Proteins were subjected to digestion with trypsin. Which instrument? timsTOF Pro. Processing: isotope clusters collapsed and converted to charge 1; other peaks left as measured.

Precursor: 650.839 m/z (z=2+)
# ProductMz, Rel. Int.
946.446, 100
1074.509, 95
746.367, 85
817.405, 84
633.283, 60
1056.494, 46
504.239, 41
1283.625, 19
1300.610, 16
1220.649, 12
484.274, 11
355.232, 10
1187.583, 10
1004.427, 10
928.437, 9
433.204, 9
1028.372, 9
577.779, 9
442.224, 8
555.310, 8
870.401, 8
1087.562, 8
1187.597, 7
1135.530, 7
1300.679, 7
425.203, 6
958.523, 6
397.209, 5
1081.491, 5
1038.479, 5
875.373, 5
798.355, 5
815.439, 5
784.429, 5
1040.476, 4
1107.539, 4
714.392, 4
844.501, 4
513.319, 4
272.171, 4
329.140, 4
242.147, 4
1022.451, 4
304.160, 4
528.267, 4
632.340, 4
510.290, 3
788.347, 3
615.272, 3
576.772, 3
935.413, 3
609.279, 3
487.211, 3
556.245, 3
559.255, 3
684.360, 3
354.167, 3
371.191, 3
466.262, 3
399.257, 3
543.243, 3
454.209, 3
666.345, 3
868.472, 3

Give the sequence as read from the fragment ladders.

Precursor record: m/z 650.839 | charge 2+ | neutral mass 1299.663 Da.

y series, reading in from the C-terminus, initial value water plus a proton (19.018):
y2 304.160: +285.142 = a gap that could be E + R, or V + W
y3 433.204: +129.044 = E
y4 504.239: +71.035 = A
y5 633.283: +129.044 = E
y6 746.367: +113.084 = L/I
y7 817.405: +71.038 = A
y8 946.446: +129.041 = E
y9 1074.509: +128.063 = Q
y10 1187.597: +113.088 = L/I
Intact peptide (MH+) less the final y ion: 113.07 = L/I

Reading from the N-terminal end, the b series starts at a proton (1.007):
b ion 355.232: +354.225 = residues not identified by this step
b ion 484.274: +129.042 = E
b ion 555.310: +71.036 = A
b ion 868.472: +313.162 = residues not identified by this step
Whole peptide (MH+, less water) minus the last b ion: 414.19 = residues not identified by this step

Reading, N- to C-terminus: LLQEALEAE[gap 285.142] (unresolved stretches are given as masses). Any L could be I.

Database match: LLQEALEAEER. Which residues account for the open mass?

The gap of 285.142 is ER, calculated 285.144.
Calculated mass 1299.667 Da; observed 1299.663 Da.

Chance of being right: 99%
Fragment matches:
y2	304.16
b3	355.23
internal LQE	371.19
y3	433.20
b4-H2O	466.26
b4	484.27
y4-NH3	487.21
y4	504.24
b5	555.31
y5-H2O	615.27
y5	633.28
y6	746.37
y7	817.41
b8	868.47
y8-H2O	928.44
y8	946.45
y9-H2O	1056.49
y9	1074.51
y10	1187.60
p	1300.68